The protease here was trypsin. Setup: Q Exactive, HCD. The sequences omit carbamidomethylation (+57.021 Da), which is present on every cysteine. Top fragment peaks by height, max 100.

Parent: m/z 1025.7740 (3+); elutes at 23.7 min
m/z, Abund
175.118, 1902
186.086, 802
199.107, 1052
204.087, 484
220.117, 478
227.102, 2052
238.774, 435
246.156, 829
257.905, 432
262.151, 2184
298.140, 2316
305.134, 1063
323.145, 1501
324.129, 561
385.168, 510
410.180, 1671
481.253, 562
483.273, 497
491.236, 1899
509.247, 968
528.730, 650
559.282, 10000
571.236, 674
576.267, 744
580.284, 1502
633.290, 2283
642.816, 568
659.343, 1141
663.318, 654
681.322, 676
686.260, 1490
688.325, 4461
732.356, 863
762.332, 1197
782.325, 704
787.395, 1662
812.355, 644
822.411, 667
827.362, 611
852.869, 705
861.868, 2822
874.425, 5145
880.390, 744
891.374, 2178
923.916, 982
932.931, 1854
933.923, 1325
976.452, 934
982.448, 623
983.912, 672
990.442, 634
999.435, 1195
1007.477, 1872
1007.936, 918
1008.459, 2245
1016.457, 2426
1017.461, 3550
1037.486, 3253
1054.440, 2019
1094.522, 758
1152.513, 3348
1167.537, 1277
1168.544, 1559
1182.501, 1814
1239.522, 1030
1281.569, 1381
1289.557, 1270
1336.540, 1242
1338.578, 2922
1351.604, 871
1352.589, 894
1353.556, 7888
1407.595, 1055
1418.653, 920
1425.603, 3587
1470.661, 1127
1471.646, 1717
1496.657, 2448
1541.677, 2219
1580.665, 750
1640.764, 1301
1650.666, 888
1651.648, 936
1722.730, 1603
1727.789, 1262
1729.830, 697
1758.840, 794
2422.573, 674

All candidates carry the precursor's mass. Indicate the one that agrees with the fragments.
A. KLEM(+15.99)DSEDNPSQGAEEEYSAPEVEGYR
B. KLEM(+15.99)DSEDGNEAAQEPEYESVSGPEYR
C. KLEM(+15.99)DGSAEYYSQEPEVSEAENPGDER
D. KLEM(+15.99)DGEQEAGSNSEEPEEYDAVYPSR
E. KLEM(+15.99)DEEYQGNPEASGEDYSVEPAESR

(E)

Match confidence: 99%
Ion assignments:
559.282 y5
1353.556 b11
874.425 y8
688.325 y6
1425.603 y13
1152.513 y10
1037.486 y9
1338.578 y12
861.868 y16²⁺
1496.657 y14
298.140 internal-PEA
633.290 b5
262.151 y2
891.374 b7
227.102 internal-PE
1054.440 b8
175.118 y1
1182.501 b9
787.395 y7
1722.730 y16
1281.569 y11
1289.557 b11-CH4SO
1336.540 b11-NH3
762.332 b6
1407.595 b25²⁺
199.107 internal-PE-CO
1239.522 b10
1650.666 b14
186.086 internal-QG
852.869 y16-H2O²⁺
571.236 internal-PEASGE
990.442 b8-CH4SO
385.168 internal-PEAS